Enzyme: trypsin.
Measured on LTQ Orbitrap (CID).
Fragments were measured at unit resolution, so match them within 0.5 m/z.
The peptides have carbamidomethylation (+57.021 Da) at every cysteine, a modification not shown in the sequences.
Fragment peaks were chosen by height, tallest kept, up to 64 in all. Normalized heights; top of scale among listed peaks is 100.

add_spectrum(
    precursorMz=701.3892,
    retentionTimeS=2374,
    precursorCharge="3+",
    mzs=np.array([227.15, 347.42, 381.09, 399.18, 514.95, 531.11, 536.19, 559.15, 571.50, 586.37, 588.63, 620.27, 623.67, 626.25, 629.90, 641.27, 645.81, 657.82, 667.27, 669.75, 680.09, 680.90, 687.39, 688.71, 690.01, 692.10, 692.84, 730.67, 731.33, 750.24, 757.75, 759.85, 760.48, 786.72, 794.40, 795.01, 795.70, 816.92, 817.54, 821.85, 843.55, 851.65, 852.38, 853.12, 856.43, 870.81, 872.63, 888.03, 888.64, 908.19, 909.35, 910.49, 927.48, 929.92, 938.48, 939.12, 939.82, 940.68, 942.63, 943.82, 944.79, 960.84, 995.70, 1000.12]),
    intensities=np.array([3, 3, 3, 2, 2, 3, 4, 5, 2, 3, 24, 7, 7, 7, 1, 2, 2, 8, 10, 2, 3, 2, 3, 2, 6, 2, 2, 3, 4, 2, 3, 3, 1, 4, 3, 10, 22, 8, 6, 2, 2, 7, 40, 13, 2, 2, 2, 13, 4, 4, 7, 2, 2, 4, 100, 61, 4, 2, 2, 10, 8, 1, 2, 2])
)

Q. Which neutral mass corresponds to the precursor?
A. Mass (neutral) 2101.146 Da, computed as (m/z − 1.00728) × 3.

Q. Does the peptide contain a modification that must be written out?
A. No, none to report.

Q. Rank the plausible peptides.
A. LITAANLDDFREGDILVVK - 99%

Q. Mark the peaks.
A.
* 588.63 = y10++
* 645.81 = y11++
* 759.85 = y13++
* 816.92 = y14++
* 852.38 = y15++
* 888.03 = y16++
* 938.48 = y17++
* 227.15 = b2
* 399.18 = b4
* 927.48 = b9
* 657.82 = y18-H2O+++
* 794.40 = b8-H2O

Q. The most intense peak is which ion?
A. The annotation at m/z 938.48 is y17++, which stands for the last 17 residues (TAANLDDFREGDILVVK), charge 2+.

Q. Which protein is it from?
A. Pyruvate kinase (pyk, A0A5D0WHD3, Acetobacterium wieringae), residues 490 to 508.

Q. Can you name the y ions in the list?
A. y10, y11, y13, y14, y15, y16 and y17.

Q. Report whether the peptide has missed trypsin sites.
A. 1, on the C-terminal side of R11.